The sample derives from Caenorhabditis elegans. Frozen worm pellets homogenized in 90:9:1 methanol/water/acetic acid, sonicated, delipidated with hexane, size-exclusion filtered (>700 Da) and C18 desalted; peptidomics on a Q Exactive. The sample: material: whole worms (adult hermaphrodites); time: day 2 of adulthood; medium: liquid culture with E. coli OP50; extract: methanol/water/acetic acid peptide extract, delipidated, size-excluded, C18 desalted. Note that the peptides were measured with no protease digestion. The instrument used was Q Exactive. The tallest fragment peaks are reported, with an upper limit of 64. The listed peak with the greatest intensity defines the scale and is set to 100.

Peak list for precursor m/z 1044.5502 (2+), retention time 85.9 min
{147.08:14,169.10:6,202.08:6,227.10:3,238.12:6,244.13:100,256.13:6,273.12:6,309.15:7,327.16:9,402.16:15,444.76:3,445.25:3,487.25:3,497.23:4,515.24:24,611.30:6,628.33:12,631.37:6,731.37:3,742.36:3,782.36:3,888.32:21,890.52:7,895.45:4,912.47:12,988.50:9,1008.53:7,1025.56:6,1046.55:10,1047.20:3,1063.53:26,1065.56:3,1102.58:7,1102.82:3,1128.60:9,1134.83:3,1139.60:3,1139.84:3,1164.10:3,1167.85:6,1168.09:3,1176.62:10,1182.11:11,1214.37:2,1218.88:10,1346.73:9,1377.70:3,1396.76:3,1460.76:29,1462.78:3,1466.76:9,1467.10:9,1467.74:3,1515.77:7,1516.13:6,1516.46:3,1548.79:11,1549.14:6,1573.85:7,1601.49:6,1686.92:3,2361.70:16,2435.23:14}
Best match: SNAELINGLIGM(+15.99)DLGKLSAVG
Chance of being right: 90%
PTMs: oxidation on M12
Monoisotopic mass: 2087.0933 Da
Bond coverage: 9 of 20
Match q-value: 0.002
Source protein: Pigment dispersing factor homolog pdf-1 (pdf-1, G8JYC6)
Location: 43-63
Order not fixed by the main ion series: S1-N2, G8-L9, G11-L14, G15-G21
Explained peaks: 202.08: b2, 273.12: b3, 402.16: b4, 487.25: a5, 497.23: b5-H2O, 515.24: b5, 611.30: b6-NH3, 628.33: b6, 631.37: y7, 742.36: b7, 782.36: b8-NH3, 895.45: b9-NH3, 912.47: b9, 988.50: y10-H2O, 1008.53: b10-NH3, 1025.56: b10, 1063.53: y11, 1065.56: b11-NH3, 1176.62: y12, 1346.73: y14, 1460.76: y15, 1573.85: y16, 1686.92: y17